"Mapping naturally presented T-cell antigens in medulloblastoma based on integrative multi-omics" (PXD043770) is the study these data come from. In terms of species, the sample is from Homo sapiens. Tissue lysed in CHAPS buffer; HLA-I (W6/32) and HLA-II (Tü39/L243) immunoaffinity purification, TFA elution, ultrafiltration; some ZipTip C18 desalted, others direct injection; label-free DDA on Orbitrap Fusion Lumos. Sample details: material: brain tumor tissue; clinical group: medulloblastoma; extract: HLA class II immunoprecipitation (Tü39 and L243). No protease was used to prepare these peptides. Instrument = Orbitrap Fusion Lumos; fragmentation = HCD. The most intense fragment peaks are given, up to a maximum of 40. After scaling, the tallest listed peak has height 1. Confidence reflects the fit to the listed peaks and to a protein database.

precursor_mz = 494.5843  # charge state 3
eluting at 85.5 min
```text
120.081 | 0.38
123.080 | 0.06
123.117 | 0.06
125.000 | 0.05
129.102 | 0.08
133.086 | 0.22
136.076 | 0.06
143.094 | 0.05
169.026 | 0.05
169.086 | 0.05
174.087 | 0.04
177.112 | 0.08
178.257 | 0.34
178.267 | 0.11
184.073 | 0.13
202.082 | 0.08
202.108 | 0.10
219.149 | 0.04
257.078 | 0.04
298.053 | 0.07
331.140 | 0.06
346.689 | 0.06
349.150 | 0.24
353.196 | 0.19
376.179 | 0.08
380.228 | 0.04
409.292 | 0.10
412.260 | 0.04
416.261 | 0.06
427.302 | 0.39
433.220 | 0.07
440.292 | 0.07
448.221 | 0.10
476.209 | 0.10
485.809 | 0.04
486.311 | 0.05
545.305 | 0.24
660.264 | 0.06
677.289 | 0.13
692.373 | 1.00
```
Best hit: NSFVNDIFERIAG - confident
Precursor mass error: +0.0 ppm; Matched intensity: 51%
Ion assignments:
- y6, 692.373
- Imm-F, 120.081
- b3, 349.150
- y5, 545.305
- b6, 677.289
- b2-H2O, 184.073
- b4, 448.221
- b2, 202.082
- internal FER, 433.220
- y4, 416.261
- y6++, 346.689
- b6-NH3, 660.264
- b3-H2O, 331.140
- a2, 174.087